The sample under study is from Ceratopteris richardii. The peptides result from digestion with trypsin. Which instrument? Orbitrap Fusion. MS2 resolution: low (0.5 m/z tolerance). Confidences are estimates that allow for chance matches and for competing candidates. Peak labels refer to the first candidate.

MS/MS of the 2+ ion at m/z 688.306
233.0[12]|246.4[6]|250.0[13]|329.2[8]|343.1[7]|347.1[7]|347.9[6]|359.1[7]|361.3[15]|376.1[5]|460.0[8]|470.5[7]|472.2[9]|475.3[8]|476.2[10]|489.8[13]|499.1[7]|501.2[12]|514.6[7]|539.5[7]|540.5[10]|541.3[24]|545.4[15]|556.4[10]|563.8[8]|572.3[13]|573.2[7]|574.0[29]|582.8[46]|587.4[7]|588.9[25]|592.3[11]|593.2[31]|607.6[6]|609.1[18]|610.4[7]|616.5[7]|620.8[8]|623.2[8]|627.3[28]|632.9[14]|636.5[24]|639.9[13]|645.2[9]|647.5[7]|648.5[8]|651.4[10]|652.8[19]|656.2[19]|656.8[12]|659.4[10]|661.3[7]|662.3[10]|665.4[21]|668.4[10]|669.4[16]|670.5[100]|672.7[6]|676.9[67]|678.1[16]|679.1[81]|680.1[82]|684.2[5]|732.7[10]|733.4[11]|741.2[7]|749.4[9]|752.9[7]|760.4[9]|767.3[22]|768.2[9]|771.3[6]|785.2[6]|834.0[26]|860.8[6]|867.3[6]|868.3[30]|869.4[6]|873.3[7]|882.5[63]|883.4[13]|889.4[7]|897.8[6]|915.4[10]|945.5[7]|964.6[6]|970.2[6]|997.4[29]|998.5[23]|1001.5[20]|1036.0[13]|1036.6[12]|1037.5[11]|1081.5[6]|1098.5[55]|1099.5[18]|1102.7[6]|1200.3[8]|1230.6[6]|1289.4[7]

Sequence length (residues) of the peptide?
Peptide length = 12 residues.

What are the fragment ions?
250.0	a2
329.2	y3-H2O
347.1	y3
476.2	y4
609.1	b5
623.2	y5
662.3	y6-H2O
679.1	precursor-H2O 2+
680.1	y6
767.3	y7
768.2	y7 M+1
868.3	y8
869.4	y8 M+1
997.4	y9
998.5	y9 M+1
1081.5	y10-NH3
1098.5	y10
1099.5	y10 M+1

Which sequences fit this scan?
NYTETSGM(ox)ETVK, near certain, 99%

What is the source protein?
Proteasome subunit alpha type (KP509_01G018100, A0A8T2VEI1), residues 177 to 188.

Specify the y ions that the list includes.
y3, y4, y5, y6, y7, y8, y9 and y10.